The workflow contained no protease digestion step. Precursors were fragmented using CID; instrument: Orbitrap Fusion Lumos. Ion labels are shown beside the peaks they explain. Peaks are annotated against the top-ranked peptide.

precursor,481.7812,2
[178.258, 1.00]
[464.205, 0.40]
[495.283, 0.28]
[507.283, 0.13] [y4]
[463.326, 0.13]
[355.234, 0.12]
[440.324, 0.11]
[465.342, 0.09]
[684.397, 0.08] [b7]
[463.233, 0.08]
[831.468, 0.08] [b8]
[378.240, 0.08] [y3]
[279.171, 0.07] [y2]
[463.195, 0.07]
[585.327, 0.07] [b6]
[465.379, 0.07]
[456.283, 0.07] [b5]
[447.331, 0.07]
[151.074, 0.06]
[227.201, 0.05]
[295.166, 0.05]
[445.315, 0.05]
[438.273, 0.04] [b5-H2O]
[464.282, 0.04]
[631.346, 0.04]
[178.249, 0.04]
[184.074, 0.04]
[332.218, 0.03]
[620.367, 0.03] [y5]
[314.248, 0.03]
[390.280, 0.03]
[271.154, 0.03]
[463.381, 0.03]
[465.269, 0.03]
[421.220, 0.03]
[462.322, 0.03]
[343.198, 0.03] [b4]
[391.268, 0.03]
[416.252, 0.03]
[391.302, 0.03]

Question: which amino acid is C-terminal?
Leucine or isoleucine, written L/I.

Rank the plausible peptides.
GIATIEVFL (confidence 0.99)

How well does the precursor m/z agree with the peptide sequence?
Since the calculated m/z is 481.7815, the error works out to -0.6 ppm.

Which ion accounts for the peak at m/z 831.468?
Peak m/z 831.468 -> b8: the first 8 residues (GIATIEVF), charge 1+.

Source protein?
NEDD8 ultimate buster 1 (NUB1, Q9Y5A7), residues 81 to 89.